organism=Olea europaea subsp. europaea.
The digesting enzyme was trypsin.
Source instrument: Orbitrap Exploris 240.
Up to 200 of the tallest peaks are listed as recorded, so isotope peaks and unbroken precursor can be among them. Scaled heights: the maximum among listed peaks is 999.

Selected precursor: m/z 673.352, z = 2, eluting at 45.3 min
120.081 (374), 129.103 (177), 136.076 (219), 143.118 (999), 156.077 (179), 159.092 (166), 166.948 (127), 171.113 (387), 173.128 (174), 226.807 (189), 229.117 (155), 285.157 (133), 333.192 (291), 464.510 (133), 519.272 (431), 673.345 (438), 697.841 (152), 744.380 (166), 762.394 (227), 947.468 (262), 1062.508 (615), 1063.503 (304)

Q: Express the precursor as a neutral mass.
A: Using (m/z − 1.00728) × 2, the mass is 1344.689 Da.

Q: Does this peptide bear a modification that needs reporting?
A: No, none.

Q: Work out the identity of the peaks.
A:
m/z 129.103: y(1)-H2O
m/z 143.118: a(2)
m/z 159.092: imm. W
m/z 171.113: b(2)
m/z 229.117: int(ID)
m/z 333.192: y(2)
m/z 519.272: y(3)
m/z 673.345: parent++
m/z 744.380: y(6)-H2O
m/z 762.394: y(6)
m/z 947.468: y(8)
m/z 1062.508: y(9)
m/z 1063.503: y(9) isotope

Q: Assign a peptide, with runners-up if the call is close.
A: GIIDGQGSVWWK
Reliability: firm

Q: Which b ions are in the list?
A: b2.

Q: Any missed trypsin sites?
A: None present.